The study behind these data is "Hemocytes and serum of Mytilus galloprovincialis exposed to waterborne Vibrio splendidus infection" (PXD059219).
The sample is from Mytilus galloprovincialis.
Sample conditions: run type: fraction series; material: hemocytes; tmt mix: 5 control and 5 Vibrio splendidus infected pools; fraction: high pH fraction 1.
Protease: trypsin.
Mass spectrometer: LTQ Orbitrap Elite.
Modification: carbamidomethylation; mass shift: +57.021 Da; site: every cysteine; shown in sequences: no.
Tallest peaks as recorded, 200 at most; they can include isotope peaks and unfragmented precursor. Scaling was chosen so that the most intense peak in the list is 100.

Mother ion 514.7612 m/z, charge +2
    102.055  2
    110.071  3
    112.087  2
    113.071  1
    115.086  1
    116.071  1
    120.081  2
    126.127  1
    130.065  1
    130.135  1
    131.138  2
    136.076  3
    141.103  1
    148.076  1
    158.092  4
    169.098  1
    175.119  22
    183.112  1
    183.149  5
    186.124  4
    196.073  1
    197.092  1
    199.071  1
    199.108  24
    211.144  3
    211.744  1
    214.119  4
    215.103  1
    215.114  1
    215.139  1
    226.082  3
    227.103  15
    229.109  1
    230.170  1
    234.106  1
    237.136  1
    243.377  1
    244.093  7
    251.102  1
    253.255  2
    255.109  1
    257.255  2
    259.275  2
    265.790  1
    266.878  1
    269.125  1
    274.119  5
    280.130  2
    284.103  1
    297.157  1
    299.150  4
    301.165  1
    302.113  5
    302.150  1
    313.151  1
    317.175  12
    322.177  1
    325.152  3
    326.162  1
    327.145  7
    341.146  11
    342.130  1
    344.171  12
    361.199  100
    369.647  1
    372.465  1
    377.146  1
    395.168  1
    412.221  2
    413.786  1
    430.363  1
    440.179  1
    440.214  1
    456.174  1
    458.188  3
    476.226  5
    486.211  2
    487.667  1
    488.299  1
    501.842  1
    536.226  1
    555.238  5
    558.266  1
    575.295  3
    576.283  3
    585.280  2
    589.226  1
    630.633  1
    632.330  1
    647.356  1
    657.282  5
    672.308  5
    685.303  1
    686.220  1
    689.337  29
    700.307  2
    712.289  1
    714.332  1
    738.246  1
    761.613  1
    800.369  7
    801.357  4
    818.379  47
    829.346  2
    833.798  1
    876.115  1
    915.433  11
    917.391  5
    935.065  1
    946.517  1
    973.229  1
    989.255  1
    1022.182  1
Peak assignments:
175.119: y1
361.199: y2
476.226: y3
575.295: y4
689.337: y5
818.379: y6
915.433: y7
211.144: b2
158.092: y1-NH3
344.171: y2-NH3
558.266: y4-NH3
672.308: y5-NH3
800.369: y6-H2O
801.357: y6-NH3
322.177: b3-H2O
183.149: a2
186.124: int(NV-CO)
199.108: int(PE-CO)
214.119: int(NV)
215.103: int(VD)
226.082: int(EN-H2O)
227.103: int(PE)
244.093: int(EN)
274.119: int(DW-CO)
302.113: int(DW)
341.146: int(PEN)
440.214: int(PENV)
458.188: int(ENVD)
555.238: int(PENVD)
102.055: immonium E
112.087: immonium R-NH3
Top candidate: LPENVDWR
Probability: 99%
Alternative assignments: none found
Modifications: none; Molecular formula: C46H69N13O14; Monoisotopic mass: 1027.5087 Da; Precursor mass error: -0.8 ppm; Intensity explained: 74%; Bond coverage: 7 of 7